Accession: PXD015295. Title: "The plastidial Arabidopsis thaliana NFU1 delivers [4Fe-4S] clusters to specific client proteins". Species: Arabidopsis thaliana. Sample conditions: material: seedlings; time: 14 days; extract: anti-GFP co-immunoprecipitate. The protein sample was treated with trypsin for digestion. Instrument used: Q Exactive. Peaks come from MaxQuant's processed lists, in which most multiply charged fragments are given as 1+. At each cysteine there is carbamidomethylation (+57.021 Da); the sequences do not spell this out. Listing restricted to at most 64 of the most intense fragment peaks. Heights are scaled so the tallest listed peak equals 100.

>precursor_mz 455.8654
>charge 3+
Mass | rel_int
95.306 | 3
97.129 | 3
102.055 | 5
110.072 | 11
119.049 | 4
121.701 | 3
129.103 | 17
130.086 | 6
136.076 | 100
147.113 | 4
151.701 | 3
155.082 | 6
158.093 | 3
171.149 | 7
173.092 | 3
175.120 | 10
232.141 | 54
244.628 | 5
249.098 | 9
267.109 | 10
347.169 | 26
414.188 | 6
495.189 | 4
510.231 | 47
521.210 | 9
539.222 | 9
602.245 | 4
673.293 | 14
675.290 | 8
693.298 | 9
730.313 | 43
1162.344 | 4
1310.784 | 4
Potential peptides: {"EHGNTPGYYDGR": "99%"}
Modified residues: none | Chemical formula: C58H80N18O21 | Calculated mass: 1364.5745 Da | Precursor error: -0.1 ppm | Share of listed intensity explained: 84% | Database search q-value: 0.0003
Peak labels: 136.076 -> Y immonium | 232.141 -> y2 | 510.231 -> y4 | 730.313 -> y6 | 347.169 -> y3 | 673.293 -> y5 | 110.072 -> H immonium | 267.109 -> b2 | 175.120 -> y1 | 521.210 -> b5-H2O | 249.098 -> b2-H2O | 693.298 -> b7 | 539.222 -> b5 | 675.290 -> b7-H2O | 414.188 -> y7^2 | 155.082 -> internal PG | 102.055 -> a1 | 158.093 -> y1-NH3